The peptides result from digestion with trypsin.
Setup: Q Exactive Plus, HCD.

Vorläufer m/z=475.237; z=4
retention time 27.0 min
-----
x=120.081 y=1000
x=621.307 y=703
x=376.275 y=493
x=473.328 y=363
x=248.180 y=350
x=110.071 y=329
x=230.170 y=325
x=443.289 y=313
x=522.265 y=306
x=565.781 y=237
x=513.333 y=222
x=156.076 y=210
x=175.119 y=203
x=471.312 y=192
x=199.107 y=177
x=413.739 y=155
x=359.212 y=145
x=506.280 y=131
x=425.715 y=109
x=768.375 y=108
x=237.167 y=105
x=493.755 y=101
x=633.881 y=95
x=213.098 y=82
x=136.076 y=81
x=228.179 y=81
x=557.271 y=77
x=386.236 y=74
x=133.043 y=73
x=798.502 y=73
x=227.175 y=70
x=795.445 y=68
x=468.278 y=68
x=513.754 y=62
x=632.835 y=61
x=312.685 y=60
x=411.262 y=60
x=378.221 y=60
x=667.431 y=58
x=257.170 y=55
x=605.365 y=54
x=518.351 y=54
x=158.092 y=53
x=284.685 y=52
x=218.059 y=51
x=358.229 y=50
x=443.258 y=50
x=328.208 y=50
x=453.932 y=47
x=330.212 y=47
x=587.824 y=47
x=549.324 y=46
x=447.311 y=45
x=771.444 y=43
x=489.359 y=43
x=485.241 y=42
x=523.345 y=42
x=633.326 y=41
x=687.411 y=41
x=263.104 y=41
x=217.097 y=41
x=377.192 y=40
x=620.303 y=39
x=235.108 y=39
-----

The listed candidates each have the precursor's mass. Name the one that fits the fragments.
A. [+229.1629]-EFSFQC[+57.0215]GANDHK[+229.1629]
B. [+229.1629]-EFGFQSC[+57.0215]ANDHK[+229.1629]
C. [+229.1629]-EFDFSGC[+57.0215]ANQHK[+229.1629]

It's C: [+229.1629]-EFDFSGC[+57.0215]ANQHK[+229.1629]. For the b and y ions, the match counts are 5 for A, 5 for B and 12 for C.

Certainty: confident, 99%
Explained peaks: [(110.071, "H immonium"), (120.081, "F immonium"), (133.043, "C(cam) immonium"), (217.097, "internal FS-H2O"), (218.059, "internal GC[+57.0215]"), (230.170, "tag ion"), (235.108, "internal FS"), (257.170, "y2++"), (263.104, "internal FD"), (312.685, "y3-NH3++"), (359.212, "b1"), (376.275, "y1"), (378.221, "y4++"), (413.739, "y5++"), (485.241, "y6-NH3++"), (493.755, "y6++"), (506.280, "b2"), (513.333, "y2"), (513.754, "y7-NH3++"), (522.265, "y7++"), (557.271, "y8-NH3++"), (565.781, "y8++"), (621.307, "b3"), (768.375, "b4")]